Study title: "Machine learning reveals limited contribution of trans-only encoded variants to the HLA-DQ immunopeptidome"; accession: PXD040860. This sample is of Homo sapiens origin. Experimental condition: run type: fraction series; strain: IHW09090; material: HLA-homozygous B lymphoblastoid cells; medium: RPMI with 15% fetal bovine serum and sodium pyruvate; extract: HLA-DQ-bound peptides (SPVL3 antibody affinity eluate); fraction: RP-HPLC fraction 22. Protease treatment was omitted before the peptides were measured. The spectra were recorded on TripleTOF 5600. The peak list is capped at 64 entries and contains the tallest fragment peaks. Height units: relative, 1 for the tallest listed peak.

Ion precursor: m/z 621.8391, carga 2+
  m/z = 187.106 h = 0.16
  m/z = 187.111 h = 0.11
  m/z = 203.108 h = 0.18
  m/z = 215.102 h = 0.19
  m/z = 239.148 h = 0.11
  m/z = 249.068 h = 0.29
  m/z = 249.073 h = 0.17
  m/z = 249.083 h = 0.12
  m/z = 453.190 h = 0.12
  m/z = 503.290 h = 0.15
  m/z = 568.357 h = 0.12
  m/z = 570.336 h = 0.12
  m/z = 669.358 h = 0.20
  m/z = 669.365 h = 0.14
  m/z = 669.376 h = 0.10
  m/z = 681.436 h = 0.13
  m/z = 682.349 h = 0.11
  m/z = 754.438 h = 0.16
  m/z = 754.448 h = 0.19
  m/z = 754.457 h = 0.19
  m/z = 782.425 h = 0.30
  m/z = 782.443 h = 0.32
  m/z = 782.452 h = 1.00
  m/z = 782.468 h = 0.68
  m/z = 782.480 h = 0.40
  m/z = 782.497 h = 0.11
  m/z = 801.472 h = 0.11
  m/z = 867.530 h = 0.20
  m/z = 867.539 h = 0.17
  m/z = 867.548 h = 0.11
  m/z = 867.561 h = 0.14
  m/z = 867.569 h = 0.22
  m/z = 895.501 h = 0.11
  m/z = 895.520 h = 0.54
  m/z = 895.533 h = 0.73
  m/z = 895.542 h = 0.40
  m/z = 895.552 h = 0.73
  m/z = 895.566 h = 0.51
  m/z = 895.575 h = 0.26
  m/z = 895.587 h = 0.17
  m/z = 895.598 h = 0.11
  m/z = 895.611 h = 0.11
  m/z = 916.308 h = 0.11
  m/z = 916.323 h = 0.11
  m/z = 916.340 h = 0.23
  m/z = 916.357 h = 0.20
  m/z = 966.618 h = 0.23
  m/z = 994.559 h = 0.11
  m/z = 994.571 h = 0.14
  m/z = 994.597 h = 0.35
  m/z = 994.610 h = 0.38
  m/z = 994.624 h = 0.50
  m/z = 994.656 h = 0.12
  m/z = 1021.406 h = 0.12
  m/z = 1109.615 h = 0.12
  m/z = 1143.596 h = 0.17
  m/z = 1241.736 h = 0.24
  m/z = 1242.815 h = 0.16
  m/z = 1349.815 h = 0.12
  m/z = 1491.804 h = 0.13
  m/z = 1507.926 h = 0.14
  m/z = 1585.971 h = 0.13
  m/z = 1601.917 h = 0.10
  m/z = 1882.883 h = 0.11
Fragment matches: 249.073 y2, 215.102 b2, 669.365 b7, 782.452 b8, 895.533 b9, 994.610 b10, 1109.615 b11, 187.106 a2, 754.457 a8, 867.539 a9
Best hit: DVGGRIAIIVDD - high
Elemental formula: C53H91N15O19; Mass error: +1.7 ppm; Explained intensity: 22%; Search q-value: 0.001; Measured neutral mass: 1241.664 Da